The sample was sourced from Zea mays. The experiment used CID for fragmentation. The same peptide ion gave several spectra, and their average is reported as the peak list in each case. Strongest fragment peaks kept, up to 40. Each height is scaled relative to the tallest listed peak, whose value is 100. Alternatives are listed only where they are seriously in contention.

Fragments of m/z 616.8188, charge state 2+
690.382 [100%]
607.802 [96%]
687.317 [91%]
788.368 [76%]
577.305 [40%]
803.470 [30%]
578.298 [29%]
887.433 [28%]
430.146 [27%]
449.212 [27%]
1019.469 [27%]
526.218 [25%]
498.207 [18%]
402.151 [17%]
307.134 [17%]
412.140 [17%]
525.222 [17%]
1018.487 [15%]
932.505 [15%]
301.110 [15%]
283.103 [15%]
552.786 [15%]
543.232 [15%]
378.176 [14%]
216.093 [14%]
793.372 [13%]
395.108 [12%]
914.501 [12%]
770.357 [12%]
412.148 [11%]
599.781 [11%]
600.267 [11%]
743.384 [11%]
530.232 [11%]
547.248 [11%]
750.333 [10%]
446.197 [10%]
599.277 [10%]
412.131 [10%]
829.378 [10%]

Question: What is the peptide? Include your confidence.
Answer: EGNEIIKAAC(+57.02)K, 0.99

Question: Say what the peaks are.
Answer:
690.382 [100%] y6
607.802 [96%] parent-18(2+)
687.317 [91%] n/a
788.368 [76%] n/a
577.305 [40%] y5
803.470 [30%] y7
578.298 [29%] y5 13C
887.433 [28%] n/a
430.146 [27%] b4
449.212 [27%] y4
1019.469 [27%] n/a
526.218 [25%] n/a
498.207 [18%] n/a
402.151 [17%] a4
307.134 [17%] y2
412.140 [17%] n/a
525.222 [17%] b5-18
1018.487 [15%] n/a
932.505 [15%] y8
301.110 [15%] b3
283.103 [15%] b3-18
552.786 [15%] n/a
543.232 [15%] b5
378.176 [14%] y3
216.093 [14%] n/a
793.372 [13%] n/a
395.108 [12%] n/a
914.501 [12%] y8-18
770.357 [12%] n/a
412.148 [11%] b4-18
599.781 [11%] n/a
600.267 [11%] n/a
743.384 [11%] n/a
530.232 [11%] n/a
547.248 [11%] n/a
750.333 [10%] n/a
446.197 [10%] n/a
599.277 [10%] n/a
412.131 [10%] n/a
829.378 [10%] n/a

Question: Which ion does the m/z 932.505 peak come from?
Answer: mz=932.505; ion=y8; description=the last 8 residues (EIIKAACK), charge 1+

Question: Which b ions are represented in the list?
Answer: b3, b4 and b5.

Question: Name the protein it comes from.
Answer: Ribulose bisphosphate carboxylase large chain (rbcL, P00874), residues 440 to 450.

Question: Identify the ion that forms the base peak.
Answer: m/z 690.382: y6, the last 6 residues (IKAACK), charge 1+.